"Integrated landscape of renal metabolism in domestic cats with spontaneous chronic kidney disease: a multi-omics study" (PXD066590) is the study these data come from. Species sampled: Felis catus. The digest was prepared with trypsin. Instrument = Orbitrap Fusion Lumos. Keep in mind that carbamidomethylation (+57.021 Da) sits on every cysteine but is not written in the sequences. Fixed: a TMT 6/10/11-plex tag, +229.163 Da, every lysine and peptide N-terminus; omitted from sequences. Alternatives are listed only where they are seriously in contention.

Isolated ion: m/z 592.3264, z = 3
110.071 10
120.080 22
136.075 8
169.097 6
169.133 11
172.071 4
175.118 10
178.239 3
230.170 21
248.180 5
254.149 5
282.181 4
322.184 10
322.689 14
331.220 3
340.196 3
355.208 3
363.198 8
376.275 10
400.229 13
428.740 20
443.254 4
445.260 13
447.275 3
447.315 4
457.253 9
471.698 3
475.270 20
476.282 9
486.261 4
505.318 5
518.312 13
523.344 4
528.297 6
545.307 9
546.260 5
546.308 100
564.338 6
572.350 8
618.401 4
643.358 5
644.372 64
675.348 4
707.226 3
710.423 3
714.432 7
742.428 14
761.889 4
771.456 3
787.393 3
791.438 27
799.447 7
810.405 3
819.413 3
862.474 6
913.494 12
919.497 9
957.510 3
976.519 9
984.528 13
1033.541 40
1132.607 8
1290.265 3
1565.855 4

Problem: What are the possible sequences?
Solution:
  GSTAPVGGGAFPAISTR | 0.99

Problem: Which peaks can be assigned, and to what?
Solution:
120.080 → Imm-F
169.097 → AP internal
172.071 → GGG internal
175.118 → y1
230.170 → tag ion
254.149 → PVG internal
282.181 → PAI internal
322.689 → y6^2+
363.198 → y3
447.275 → a3
475.270 → b3
476.282 → y4
518.312 → a4
528.297 → b4-H2O
546.308 → b4
643.358 → b5
644.372 → y6
714.432 → a6
742.428 → b6
771.456 → a7
791.438 → y7
799.447 → b7
862.474 → y8
913.494 → b9
919.497 → y9
976.519 → y10
984.528 → b10
1033.541 → y11
1132.607 → y12

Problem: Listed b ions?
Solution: b3, b4, b5, b6, b7, b9 and b10.

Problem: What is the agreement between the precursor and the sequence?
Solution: -0.2 ppm, based on a calculated m/z of 592.3265.

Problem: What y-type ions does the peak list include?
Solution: y1, y3, y4, y6, y7, y8, y9, y10, y11 and y12.